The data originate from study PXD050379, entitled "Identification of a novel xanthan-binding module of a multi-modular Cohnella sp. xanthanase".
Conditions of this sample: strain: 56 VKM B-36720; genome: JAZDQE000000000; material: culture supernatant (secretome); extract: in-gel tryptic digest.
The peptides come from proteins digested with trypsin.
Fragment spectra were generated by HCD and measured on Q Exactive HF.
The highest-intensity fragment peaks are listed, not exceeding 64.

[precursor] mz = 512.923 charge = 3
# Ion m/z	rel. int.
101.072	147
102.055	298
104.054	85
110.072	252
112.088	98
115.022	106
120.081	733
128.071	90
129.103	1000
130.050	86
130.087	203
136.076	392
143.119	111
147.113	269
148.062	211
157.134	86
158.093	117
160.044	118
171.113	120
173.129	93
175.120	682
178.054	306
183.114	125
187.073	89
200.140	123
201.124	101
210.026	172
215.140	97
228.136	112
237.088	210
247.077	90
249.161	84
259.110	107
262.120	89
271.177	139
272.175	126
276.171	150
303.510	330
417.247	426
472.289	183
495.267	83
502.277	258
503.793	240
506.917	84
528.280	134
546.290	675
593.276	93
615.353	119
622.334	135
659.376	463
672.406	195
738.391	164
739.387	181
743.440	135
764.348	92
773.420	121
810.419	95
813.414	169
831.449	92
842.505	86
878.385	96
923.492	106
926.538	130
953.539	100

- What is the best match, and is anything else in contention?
  FKMDANGNLERIE, high, 99%

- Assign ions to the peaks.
  102.055	imm E
104.054	imm M
112.088	imm R-NH3
120.081	imm F
130.050	y1-H2O
148.062	y1
276.171	b2
417.247	y3
506.917	precursor-H2O+++
528.280	y4-H2O
546.290	y4
593.276	b5
659.376	y5
764.348	b7
773.420	y6
813.414	y7-NH3
878.385	b8

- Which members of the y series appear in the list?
  y1, y3, y4, y5 and y6.

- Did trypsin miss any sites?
  2 left uncut: after K2 and R11.